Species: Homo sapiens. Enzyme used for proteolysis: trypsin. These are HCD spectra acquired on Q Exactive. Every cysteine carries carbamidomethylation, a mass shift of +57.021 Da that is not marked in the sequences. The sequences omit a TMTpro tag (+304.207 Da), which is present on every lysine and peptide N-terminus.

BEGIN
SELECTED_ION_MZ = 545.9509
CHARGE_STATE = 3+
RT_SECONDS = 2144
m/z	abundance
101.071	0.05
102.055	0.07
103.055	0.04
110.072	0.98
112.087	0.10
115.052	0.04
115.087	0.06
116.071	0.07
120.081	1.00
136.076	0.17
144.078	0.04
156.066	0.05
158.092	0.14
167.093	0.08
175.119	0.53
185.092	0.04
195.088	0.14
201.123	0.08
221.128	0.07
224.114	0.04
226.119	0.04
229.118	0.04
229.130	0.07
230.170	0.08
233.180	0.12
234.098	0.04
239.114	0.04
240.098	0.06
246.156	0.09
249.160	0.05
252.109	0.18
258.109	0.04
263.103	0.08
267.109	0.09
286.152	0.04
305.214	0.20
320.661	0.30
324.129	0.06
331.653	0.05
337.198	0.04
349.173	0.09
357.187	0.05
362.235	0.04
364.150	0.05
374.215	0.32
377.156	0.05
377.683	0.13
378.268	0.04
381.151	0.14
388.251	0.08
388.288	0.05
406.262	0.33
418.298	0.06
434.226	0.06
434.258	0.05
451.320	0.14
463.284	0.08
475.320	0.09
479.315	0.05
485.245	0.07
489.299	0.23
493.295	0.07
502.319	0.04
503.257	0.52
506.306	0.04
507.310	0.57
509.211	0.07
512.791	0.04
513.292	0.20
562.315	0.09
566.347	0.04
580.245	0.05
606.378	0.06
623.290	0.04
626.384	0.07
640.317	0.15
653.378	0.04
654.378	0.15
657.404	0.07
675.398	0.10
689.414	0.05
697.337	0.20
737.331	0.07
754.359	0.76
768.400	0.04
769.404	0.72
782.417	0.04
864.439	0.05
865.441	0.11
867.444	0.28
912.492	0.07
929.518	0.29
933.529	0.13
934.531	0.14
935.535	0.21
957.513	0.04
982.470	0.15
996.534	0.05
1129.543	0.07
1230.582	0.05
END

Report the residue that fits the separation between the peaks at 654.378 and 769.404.
They sit 115.026 apart, and that matches aspartate (D) (residue mass 115.027).

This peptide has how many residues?
Residues: 12.

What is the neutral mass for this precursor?
Using (m/z − 1.00728) × 3, the mass is 1634.831 Da.

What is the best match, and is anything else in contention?
TTFDLGGHEQAR
Conf.: 99%

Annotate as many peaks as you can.
101.07 imm. Q; 102.06 imm. E; 110.07 imm. H; 112.09 imm. R-NH3; 120.08 imm. F; 158.09 y_1-NH3; 167.09 int. GH-CO; 175.12 y_1; 195.09 int. GH; 201.12 int. DL-CO; 229.12 int. DL; 229.13 y_2-NH3; 239.11 int. HE-CO; 240.10 int. EQ-H2O; 246.16 y_2; 252.11 int. GGH; 258.11 int. EQ; 263.10 int. FD; 267.11 int. HE; 305.21 whole tag; 320.66 y_5²⁺; 324.13 int. GHE; 349.17 y_6²⁺; 357.19 y_3-NH3; 364.15 int. TFD; 374.22 y_3; 377.68 y_7²⁺; 378.27 a_1; 381.15 int. GGHE; 406.26 b_1; 434.23 y_8²⁺; 479.32 a_2; 485.25 y_4-H2O; 489.30 b_2-H2O; 503.26 y_4; 507.31 b_2; 623.29 y_5-NH3; 626.38 a_3; 640.32 y_5; 654.38 b_3; 697.34 y_6; 737.33 y_7-NH3; 754.36 y_7; 769.40 b_4; 867.44 y_8; 982.47 y_9; 996.53 b_7; 1129.54 y_10; 1230.58 y_11

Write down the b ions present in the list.
b1, b2, b3, b4 and b7.

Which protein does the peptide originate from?
Small COPII coat GTPase SAR1A (SAR1A, Q9NR31), residues 72 to 83.